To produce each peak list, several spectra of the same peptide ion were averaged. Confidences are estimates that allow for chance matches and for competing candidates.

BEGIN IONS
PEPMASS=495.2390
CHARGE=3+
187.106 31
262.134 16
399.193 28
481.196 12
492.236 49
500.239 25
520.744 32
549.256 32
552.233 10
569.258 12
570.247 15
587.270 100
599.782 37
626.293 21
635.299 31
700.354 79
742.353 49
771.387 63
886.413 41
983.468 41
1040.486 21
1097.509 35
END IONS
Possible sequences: {"DVATGGPDALSTHDK": "very strong, 99%"}
Modifications: none | Monoisotopic mass: 1482.6951 Da | Bond coverage: 12 of 14 | Order not fixed by the main ion series: D1-V2, D14-K15
Explained peaks: {"187.106": "a2", "262.134": "y2", "399.193": "y3", "492.236": "y9++", "500.239": "y4", "520.744": "y10++", "549.256": "y11++", "569.258": "y5-H2O", "570.247": "y5-NH3", "587.270": "y5", "599.782": "y12++", "626.293": "y13-H2O++", "635.299": "y13++", "700.354": "y6", "742.353": "precursor++", "771.387": "y7", "886.413": "y8", "983.468": "y9", "1040.486": "y10", "1097.509": "y11"}

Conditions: The sample analysed here came from Zea mays. Which fragmentation method? CID.